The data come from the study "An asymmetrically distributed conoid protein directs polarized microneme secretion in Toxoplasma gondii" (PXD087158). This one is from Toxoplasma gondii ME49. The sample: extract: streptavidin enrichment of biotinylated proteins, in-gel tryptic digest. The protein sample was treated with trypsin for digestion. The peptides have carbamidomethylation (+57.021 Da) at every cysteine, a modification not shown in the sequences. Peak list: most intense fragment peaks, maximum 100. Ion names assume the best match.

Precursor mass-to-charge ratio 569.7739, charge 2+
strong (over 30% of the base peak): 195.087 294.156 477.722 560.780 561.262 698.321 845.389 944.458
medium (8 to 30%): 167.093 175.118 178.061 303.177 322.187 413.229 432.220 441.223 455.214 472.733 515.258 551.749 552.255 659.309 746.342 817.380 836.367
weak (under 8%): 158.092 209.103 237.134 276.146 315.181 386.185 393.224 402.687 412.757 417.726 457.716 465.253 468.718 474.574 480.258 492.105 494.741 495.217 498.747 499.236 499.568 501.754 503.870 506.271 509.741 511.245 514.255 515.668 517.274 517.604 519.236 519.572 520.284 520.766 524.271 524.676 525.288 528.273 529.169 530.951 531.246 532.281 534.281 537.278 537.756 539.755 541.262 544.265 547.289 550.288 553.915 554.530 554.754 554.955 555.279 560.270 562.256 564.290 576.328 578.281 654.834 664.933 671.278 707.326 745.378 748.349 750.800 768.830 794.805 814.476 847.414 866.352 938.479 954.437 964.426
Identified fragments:
- y1, 175.118
- y2, 303.177
- y3, 432.220
- y4, 561.262
- y5, 698.321
- y6, 845.389
- y7, 944.458
- y7++, 472.733
- y8++, 541.262
- b2, 195.087
- b3, 294.156
- b4, 441.223
- b5, 578.281
- b6, 707.326
- b7, 836.367
- b8, 964.426
- y1-NH3, 158.092
- b3-H2O, 276.146
- b5-H2O, 560.270
- a2, 167.093
- a4, 413.229
- a5, 550.288
- int(HV), 237.134
ID: GHVFHEEQR
Chance of being right: 99%
Calculated monoisotopic mass: 1137.5316 Da | Share of listed intensity explained: 54% | Cleavages seen: 8 of 8 | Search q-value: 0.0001 | Protein match: Translation elongation factor 2 family protein, putative (TGME49_205470, S8F5K7) | Residues: 862-870 | Observed mass: 1137.533 Da